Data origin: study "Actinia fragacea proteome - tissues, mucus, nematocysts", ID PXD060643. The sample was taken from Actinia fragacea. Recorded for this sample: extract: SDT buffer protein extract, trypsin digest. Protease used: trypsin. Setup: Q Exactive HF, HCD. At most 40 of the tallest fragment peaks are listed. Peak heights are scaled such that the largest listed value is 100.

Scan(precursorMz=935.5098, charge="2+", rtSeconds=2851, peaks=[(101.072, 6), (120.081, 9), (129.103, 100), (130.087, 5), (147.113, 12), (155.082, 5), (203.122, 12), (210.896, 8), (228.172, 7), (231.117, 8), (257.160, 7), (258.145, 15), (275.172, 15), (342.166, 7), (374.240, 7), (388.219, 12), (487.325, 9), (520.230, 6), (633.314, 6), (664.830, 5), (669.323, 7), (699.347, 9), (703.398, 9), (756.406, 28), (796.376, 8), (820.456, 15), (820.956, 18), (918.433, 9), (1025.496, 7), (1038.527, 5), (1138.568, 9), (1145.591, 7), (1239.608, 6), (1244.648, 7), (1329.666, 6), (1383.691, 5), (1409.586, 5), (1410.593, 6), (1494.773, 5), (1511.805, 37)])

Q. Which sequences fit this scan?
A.
#1 MVKPGIENNAITDLVQK - very high, 99%

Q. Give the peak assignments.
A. 129.103 = y1-H2O; 1511.805 = y14; 756.406 = y14++; 820.956 = y15++ iso1; 820.456 = y15++; 258.145 = y2-NH3; 275.172 = y2; 203.122 = a2; 147.113 = y1; 703.398 = y6; 487.325 = y4; 231.117 = b2; 374.240 = y3; 1244.648 = y11; 228.172 = internal VK; 257.160 = y2-H2O; 101.072 = immonium Q; 155.082 = internal PG; 1383.691 = b13; 1494.773 = y14-NH3; 130.087 = y1-NH3